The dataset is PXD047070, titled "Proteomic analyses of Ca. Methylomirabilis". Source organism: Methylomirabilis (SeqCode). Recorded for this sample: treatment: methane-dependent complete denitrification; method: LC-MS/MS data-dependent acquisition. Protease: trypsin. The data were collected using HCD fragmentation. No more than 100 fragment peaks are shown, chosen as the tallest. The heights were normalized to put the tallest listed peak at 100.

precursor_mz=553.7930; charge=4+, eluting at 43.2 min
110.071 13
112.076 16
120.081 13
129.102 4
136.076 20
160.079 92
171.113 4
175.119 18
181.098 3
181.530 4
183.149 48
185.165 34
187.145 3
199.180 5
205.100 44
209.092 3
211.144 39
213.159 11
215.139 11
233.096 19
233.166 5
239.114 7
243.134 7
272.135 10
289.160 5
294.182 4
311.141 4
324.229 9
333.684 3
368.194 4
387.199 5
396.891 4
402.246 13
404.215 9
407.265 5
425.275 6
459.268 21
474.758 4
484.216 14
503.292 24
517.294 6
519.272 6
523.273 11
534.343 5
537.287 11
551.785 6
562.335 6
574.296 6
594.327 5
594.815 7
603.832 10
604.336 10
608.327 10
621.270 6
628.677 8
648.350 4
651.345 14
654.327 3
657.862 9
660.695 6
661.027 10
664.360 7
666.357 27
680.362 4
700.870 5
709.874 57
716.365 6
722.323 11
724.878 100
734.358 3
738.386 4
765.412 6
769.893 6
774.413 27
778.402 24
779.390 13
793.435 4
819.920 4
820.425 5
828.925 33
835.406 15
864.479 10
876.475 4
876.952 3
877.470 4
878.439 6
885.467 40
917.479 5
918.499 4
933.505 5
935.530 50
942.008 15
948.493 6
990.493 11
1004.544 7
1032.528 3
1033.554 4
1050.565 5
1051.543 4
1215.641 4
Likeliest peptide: MTPLVTHPDRN[+0.9840]GIIYTLNR - probable, 85%; another sequence or form - unlikely, 15%
Mods: deamidation on N11 | Elemental formula: C97H158N28O29S | Theoretical neutral mass: 2211.1470 Da | Mass error: -1.9 ppm | Share of listed intensity explained: 23% | Bonds covered: 9 of 18 | Protein match: Methanol dehydrogenase large subunit (MxaF1) (mxaF, D5MI78) | Precursor neutral mass: 2211.143 Da | Order not shown by the fragments: M1-T2, V5-P8, D9-I14
Peak identities: Imm-H 110.071, Imm-Y 136.076, y1 175.119, a2 205.100, b2 233.096, y2-NH3 272.135, y2 289.160, y5 2+ 333.684, y3 402.246, int(PDRN[+0.9840]) 484.216, y4 503.292, y5-H2O 648.350, y17 3+ 660.695, y17 3+ isotope 661.027, y5 666.357, y15-NH3 2+ 876.952, b8 877.470, y15 2+ 885.467, y16-NH3 2+ 933.505, y16 2+ 942.008